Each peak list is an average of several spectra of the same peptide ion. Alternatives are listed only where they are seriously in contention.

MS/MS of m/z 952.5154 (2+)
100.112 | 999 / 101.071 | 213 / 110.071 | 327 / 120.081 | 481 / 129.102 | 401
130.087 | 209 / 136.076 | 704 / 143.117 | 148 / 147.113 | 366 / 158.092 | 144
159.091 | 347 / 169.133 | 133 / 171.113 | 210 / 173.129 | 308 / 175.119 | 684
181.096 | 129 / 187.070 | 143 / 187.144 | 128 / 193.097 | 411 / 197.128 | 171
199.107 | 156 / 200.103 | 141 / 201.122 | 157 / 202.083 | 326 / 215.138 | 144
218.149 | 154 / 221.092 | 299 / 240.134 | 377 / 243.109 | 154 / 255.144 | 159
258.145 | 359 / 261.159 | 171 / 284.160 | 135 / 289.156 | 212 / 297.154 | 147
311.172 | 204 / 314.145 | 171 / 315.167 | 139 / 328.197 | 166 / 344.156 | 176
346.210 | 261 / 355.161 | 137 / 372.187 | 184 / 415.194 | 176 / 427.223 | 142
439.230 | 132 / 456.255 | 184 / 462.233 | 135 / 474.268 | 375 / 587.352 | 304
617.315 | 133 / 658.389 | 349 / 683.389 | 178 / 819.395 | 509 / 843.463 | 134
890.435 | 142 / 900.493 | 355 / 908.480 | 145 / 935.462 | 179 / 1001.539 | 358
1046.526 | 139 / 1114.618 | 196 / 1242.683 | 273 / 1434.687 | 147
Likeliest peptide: GYIN[+14.0157]SLGALTGGQALQQAK, probability 0.99
Modifications: methylation on N4
Monoisotopic mass: 1903.0163 Da
Bond coverage: 13 of 18
Protein match: Isocitrate lyase (aceA, P0A9G6)
Position in protein: 64-82
Taxon: Escherichia coli
Order not fixed by the main ion series: G1-Y2, I3-N4, S5-L6, G7-A8, G12-Q13
Fragment assignments:
100.112 | 999 = ? / 101.071 | 213 = immonium Q / 110.071 | 327 = ? / 120.081 | 481 = ? / 129.102 | 401 = y1-H2O
130.087 | 209 = y1-NH3 / 136.076 | 704 = immonium Y / 143.117 | 148 = ? / 147.113 | 366 = y1 / 158.092 | 144 = ?
159.091 | 347 = ? / 169.133 | 133 = ? / 171.113 | 210 = ? / 173.129 | 308 = ? / 175.119 | 684 = ?
181.096 | 129 = ? / 187.070 | 143 = ? / 187.144 | 128 = ? / 193.097 | 411 = a2 / 197.128 | 171 = ?
199.107 | 156 = ? / 200.103 | 141 = ? / 201.122 | 157 = y2-NH3 / 202.083 | 326 = ? / 215.138 | 144 = ?
218.149 | 154 = y2 / 221.092 | 299 = b2 / 240.134 | 377 = SLG-H2O internal / 243.109 | 154 = GGQ internal / 255.144 | 159 = ?
258.145 | 359 = SLG internal / 261.159 | 171 = ? / 284.160 | 135 = ? / 289.156 | 212 = ? / 297.154 | 147 = ?
311.172 | 204 = ? / 314.145 | 171 = GGQA internal / 315.167 | 139 = ? / 328.197 | 166 = y3-H2O / 344.156 | 176 = TGGQ internal
346.210 | 261 = y3 / 355.161 | 137 = ? / 372.187 | 184 = ? / 415.194 | 176 = ? / 427.223 | 142 = ?
439.230 | 132 = ? / 456.255 | 184 = y4-H2O / 462.233 | 135 = b4 / 474.268 | 375 = y4 / 587.352 | 304 = y5
617.315 | 133 = ? / 658.389 | 349 = y6 / 683.389 | 178 = ? / 819.395 | 509 = ? / 843.463 | 134 = y8
890.435 | 142 = ? / 900.493 | 355 = y9 / 908.480 | 145 = ? / 935.462 | 179 = ? / 1001.539 | 358 = y10
1046.526 | 139 = ? / 1114.618 | 196 = y11 / 1242.683 | 273 = y13 / 1434.687 | 147 = ?

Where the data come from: The sample comes from Escherichia coli. The fragmentation method was HCD.